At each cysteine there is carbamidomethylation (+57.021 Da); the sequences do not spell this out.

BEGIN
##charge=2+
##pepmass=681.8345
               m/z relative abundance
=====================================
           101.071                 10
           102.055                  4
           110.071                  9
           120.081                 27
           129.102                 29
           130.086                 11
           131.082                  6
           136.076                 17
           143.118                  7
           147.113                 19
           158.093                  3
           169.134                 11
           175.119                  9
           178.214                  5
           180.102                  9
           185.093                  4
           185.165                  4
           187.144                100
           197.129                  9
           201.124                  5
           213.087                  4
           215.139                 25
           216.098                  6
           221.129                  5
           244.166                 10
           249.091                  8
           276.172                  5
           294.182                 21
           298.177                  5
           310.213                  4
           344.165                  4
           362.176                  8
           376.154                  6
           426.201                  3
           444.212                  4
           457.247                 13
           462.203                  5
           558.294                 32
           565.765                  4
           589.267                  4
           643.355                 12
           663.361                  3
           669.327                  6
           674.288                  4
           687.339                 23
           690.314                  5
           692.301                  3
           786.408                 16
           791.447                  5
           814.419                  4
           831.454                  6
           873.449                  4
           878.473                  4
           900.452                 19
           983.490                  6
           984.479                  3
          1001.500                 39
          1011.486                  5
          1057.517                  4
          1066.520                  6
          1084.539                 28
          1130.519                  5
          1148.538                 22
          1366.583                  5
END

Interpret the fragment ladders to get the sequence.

The precursor has m/z 681.8345 and charge 2+, which gives a neutral mass of 1361.654 Da.

y series (read from the C-terminus; start 19.018, water plus a proton):
y1 147.113: +128.095 = K
y2 294.182: +147.069 = F
y3 457.247: +163.065 = Y
y4 558.294: +101.047 = T
y5 687.339: +129.045 = E
y6 786.408: +99.069 = V
y7 900.452: +114.044 = N
y8 1001.500: +101.048 = T
y9 1148.538: +147.038 = M(+15.99)
Taking the last y ion from MH+ leaves 214.12 = a gap that could be L/I + T

b series | from N-terminus | start H+ (1.007):
b2 215.139: +214.132 = a gap that could be L/I + T
b3 362.176: +147.037 = M(+15.99)

Putting the steps together: [214.132]M[Oxidation]TNVETYFK. This is not a full sequence.

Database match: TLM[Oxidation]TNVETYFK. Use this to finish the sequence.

214.132: TL, 214.132 by calculation
The whole peptide comes to 1361.654 Da, against 1361.654 measured.

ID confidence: 0.99
Interpreted peaks: 147.113: y1, 294.182: y2, 457.247: y3, 558.294: y4, 687.339: y5, 786.408: y6, 900.452: y7, 1001.500: y8, 1148.538: y9, 215.139: b2, 362.176: b3, 129.102: y1-H2O, 130.086: y1-NH3, 276.172: y2-H2O, 669.327: y5-H2O, 983.490: y8-H2O, 984.479: y8-NH3, 1084.539: y9-CH4SO, 1130.519: y9-H2O, 565.765: y9-H2O²⁺, 197.129: b2-H2O, 298.177: b3-CH4SO, 187.144: a2, 216.098: internal TN, 249.091: internal M[Oxidation]T, 444.212: internal TNVE, 462.203: internal M[Oxidation]TNV, 102.055: imm E, 120.081: imm F, 136.076: imm Y